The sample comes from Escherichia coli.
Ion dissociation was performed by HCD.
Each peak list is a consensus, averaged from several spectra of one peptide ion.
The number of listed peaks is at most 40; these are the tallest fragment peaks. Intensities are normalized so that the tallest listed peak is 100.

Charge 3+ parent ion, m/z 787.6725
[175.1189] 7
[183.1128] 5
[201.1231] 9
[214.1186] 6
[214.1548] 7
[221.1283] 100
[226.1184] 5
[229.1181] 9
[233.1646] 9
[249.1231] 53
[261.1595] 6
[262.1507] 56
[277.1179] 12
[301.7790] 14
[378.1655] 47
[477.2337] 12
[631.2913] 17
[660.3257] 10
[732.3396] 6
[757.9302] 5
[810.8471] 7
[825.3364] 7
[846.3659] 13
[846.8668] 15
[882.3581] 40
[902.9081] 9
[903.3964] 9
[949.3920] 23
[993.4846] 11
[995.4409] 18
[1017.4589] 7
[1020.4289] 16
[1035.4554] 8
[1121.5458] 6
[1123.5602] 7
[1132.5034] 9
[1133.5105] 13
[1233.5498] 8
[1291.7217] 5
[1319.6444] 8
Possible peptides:
1) TFEVLAT[Phospho]NGDTHLGGEDFDSR 80%
2) TFEVLATNGDT[Phospho]HLGGEDFDSR 15%
3) T[Phospho]FEVLATNGDTHLGGEDFDSR 5%
Same sequence; the site is what is uncertain.
Protein's organism: Escherichia coli
Fragment assignments (first sequence): 175.1189 [y1] | 201.1231 [int(EV-CO)] | 221.1283 [a2] | 229.1181 [int(EV)] | 249.1231 [b2] | 262.1507 [y2] | 277.1179 [int(FE)] | 378.1655 [b3] | 477.2337 [b4] | 825.3364 [y7] | 882.3581 [y8] | 995.4409 [y9] | 1132.5034 [y10] | 1133.5105 [y10 iso1] | 1233.5498 [y11]